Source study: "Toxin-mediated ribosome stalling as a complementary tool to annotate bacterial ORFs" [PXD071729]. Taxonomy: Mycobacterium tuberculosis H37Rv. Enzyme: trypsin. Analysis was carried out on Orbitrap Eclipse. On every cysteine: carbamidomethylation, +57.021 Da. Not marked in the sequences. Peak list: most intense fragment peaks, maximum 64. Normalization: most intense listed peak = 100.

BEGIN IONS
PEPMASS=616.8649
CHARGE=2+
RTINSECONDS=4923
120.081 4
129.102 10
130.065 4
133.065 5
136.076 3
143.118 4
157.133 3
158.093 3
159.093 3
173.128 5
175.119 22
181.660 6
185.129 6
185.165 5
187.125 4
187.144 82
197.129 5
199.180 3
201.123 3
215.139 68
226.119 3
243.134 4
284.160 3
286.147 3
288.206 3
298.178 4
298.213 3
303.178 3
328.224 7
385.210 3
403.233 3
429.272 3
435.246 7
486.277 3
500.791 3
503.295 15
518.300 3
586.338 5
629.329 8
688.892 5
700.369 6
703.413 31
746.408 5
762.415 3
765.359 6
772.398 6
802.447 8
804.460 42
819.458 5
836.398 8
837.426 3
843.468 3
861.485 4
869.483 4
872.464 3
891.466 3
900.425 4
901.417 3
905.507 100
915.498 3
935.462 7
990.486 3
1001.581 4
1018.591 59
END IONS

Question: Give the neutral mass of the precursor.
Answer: The m/z less the proton mass (1.00728), all multiplied by 2, is 1231.715 Da.

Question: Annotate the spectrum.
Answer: 158.093 [y1-NH3], 173.128 [SL-CO internal], 175.119 [y1], 187.144 [a2], 197.129 [b2-H2O], 201.123 [SL internal], 215.139 [b2], 303.178 [y2], 328.224 [b3], 429.272 [b4], 500.791 [y9-H2O++], 503.295 [y4], 703.413 [y6], 804.460 [y7], 905.507 [y8], 1018.591 [y9]

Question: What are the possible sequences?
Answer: TLITTSLSLQR - 99%

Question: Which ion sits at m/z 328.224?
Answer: m/z 328.224 corresponds to b3, i.e. the first 3 residues (TLI), charge 1+.

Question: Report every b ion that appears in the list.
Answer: b2, b3 and b4.